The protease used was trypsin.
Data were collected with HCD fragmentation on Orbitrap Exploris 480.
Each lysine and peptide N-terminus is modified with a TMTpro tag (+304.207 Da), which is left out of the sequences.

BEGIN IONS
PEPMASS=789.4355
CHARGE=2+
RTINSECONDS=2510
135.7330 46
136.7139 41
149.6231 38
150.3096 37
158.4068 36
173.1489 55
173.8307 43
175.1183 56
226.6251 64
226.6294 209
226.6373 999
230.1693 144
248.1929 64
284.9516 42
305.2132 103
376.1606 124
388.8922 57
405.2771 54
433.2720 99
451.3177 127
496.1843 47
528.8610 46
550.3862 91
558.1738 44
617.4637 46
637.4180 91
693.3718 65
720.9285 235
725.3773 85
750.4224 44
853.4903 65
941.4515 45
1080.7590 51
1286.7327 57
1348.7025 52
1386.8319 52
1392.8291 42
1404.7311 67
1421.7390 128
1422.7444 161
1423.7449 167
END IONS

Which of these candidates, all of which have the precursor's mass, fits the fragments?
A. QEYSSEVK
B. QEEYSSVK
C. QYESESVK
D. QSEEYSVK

Choice C (QYESESVK). Matched b and y ions by option: 5 for A, 5 for B, 7 for C and 5 for D.

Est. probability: 99%
Ions assigned: 451.3177 = y1+, 305.2132 = whole tag, 433.2720 = b1+, 550.3862 = y2+, 637.4180 = y3+, 725.3773 = b3+, 853.4903 = y5+, 405.2771 = a1+, 941.4515 = b5+